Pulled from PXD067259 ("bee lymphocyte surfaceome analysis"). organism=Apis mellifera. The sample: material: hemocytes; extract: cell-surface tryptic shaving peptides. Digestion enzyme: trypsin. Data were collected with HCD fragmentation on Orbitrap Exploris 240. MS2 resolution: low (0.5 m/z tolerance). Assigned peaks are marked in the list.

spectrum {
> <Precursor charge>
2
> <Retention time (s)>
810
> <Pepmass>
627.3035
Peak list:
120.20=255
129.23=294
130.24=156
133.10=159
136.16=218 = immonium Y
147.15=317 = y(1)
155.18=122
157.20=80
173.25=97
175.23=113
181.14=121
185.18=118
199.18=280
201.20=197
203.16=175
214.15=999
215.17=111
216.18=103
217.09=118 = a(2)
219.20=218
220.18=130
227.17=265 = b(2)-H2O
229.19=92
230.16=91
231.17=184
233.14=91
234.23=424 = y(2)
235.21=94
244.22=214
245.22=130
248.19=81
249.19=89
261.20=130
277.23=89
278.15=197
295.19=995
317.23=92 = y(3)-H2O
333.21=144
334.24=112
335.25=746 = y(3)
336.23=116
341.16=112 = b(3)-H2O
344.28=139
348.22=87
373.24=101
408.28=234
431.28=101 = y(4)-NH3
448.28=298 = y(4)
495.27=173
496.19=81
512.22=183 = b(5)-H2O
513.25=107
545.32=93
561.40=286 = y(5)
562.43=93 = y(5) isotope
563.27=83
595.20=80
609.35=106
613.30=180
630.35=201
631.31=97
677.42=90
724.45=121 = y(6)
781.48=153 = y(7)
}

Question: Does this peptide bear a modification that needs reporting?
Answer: No modifications to list.

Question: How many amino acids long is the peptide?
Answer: Peptide length = 11 residues.

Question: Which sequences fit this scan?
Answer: EDNNGYLITSK
Estimated probability: 99%

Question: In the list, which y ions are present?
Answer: y1, y2, y3, y4, y5, y6 and y7.

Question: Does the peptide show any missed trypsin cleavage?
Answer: Missed cleavages: none.